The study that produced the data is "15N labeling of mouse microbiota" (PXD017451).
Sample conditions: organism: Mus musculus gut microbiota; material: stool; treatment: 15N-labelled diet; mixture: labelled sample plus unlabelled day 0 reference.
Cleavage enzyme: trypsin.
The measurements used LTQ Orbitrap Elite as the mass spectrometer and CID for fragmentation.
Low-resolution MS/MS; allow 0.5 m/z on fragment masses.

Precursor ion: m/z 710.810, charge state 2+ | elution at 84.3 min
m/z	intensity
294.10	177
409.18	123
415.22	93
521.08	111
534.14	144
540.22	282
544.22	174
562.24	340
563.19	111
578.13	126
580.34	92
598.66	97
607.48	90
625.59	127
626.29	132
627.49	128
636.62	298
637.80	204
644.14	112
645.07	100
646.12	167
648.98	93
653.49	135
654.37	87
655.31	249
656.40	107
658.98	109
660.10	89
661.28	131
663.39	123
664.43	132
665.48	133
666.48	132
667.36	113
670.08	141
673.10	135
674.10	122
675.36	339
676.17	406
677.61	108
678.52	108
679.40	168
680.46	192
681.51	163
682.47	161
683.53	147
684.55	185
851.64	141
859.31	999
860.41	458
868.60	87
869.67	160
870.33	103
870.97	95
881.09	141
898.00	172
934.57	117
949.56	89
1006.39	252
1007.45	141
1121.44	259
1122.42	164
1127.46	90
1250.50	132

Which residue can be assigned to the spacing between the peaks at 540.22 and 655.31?
The peaks are 115.09 apart, matching aspartate (D) with residue mass 115.03.

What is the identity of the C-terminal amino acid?
Residue: lysine (K).

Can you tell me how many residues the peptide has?
Residue count: 12.

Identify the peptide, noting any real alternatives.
{"GLEDFFGDMDFK": 0.99}

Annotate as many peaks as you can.
y2 at 294.10, y3 at 409.18, b4 at 415.22, a5 at 534.14, y4 at 540.22, b5-H2O at 544.22, b5 at 562.24, b5 M+1 at 563.19, y5 at 655.31, y5 M+1 at 656.40, y7 at 859.31, y7 M+1 at 860.41, y8 at 1006.39, y8 M+1 at 1007.45, y9 at 1121.44, y9 M+1 at 1122.42, b10 at 1127.46, y10 at 1250.50

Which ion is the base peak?
The peak at m/z 859.31 is y7: the last 7 residues (FGDMDFK), charge 1+.